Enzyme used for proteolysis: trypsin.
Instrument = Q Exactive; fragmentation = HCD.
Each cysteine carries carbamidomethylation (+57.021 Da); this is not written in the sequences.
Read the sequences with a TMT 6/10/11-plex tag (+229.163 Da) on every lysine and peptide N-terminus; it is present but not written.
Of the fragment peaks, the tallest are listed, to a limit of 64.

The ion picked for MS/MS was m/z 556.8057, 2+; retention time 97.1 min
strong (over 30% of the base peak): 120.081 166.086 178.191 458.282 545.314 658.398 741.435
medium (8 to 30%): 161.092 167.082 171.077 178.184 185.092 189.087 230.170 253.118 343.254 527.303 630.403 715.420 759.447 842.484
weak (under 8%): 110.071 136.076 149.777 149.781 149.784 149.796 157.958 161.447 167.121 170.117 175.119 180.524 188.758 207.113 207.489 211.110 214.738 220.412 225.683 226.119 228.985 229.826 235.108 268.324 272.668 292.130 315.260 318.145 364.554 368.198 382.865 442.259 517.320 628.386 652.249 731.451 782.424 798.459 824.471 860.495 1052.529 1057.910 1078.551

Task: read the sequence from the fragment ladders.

The precursor at m/z 556.8057, charge 2+, has a neutral mass of 1111.597 Da.

b series from the N-terminal end, starting value H+ (1.007):
b1 343.254: +342.247 = L/I with the terminal +229.16
b2 458.282: +115.028 = D
b3 545.314: +87.032 = S
b4 658.398: +113.084 = L/I
b5 759.447: +101.049 = T
b6 860.495: +101.048 = T
Last b ion to MH+ minus water: 234.10 = a gap that may be A + Y, or F + S, or H + P (this step gives no order)

So far the sequence reads LDSLTT<gap 234.10>, with masses in place of the unread parts. Mass does not tell L from I, so L stands for either.

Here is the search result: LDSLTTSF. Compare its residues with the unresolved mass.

234.10: SF, 234.100 by calculation
Total: 1111.596 Da calculated, 1111.597 Da from the precursor.

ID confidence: confident
What each peak is:
- imm. F, 120.081
- internal TS-CO, 161.092
- y(1), 166.086
- internal TS-H2O, 171.077
- internal TS, 189.087
- cleaved tag, 230.170
- y(2)-H2O, 235.108
- y(2), 253.118
- a(1), 315.260
- b(1), 343.254
- b(2), 458.282
- a(3), 517.320
- b(3)-H2O, 527.303
- b(3), 545.314
- a(4), 630.403
- b(4), 658.398
- a(5), 731.451
- b(5)-H2O, 741.435
- b(5), 759.447
- b(6)-H2O, 842.484
- b(6), 860.495